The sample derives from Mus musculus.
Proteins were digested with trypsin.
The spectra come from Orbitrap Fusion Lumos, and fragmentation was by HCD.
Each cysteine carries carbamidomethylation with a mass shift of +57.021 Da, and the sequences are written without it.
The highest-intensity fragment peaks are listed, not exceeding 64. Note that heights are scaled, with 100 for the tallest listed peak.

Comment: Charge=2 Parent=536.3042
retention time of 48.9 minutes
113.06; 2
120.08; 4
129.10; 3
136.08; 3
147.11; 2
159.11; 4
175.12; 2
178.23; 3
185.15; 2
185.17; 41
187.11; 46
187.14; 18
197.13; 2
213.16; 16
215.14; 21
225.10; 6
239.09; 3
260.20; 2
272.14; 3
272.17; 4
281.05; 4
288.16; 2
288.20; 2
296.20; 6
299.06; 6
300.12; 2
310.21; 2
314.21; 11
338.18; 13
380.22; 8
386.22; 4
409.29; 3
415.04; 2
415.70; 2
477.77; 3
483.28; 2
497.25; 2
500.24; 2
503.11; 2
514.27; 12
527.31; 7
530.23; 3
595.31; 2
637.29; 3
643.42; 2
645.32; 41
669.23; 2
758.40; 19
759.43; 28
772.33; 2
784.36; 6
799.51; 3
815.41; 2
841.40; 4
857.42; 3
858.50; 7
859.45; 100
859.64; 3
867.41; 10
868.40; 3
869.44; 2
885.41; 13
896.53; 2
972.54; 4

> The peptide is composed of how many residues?
9 residues long.

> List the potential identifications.
VITIMQNPR
Assignment confidence: 99%

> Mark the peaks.
859.45 = y7, 645.32 = y5, 185.17 = a2, 215.14 = int(IT), 758.40 = y6, 187.14 = int(IT-CO), 213.16 = b2, 514.27 = y4, 314.21 = b3, 296.20 = b3-H2O, 972.54 = y8, 386.22 = y3, 272.17 = y2, 477.77 = y8-H2O^2+, 409.29 = b4-H2O, 197.13 = int(IT-H2O), 497.25 = y4-NH3, 175.12 = y1